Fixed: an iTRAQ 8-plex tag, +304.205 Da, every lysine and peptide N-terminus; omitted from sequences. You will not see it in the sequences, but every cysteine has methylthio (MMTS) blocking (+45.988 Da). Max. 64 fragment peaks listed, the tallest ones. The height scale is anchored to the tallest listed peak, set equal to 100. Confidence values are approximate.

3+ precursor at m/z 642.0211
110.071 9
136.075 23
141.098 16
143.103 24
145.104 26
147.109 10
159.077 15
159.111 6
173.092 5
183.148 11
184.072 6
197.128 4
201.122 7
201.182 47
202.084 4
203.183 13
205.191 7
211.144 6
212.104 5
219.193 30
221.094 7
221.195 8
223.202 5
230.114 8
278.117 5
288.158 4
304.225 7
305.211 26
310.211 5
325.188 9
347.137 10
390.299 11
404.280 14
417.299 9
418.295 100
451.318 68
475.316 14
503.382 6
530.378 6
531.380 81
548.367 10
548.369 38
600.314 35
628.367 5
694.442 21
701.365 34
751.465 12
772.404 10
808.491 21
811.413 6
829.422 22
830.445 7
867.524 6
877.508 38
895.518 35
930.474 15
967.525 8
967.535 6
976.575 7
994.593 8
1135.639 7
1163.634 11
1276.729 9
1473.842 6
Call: IIYGGSVTGATCK [high]
Mods: only the fixed ones
Formula: C70[13C]14H142N20[15N]2O24S2
Monoisotopic mass: 1923.0419 Da
Matched intensity: 61%
Cleavages seen: 12 of 12
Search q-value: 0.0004
Species: Homo sapiens
Order taken from the database: none
Peak identities:
136.075,Y immonium
159.077,internal TG
173.092,internal AT
184.072,internal GGS-H2O
201.122,internal VT
202.084,internal GGS
212.104,internal TGA-H2O
221.094,internal YG
230.114,internal TGA
305.211,cleaved tag
390.299,a1
418.295,b1
451.318,y1
503.382,a2
531.380,b2
600.314,y2
694.442,b3
701.365,y3
751.465,b4
772.404,y4
808.491,b5
811.413,y5-H2O
829.422,y5
867.524,a6
877.508,b6-H2O
895.518,b6
930.474,y6
976.575,b7-H2O
994.593,b7

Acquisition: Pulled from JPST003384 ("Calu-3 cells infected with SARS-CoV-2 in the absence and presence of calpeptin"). Taxonomy: Homo sapiens. Protease: trypsin. Acquisition was done on TripleTOF 5600.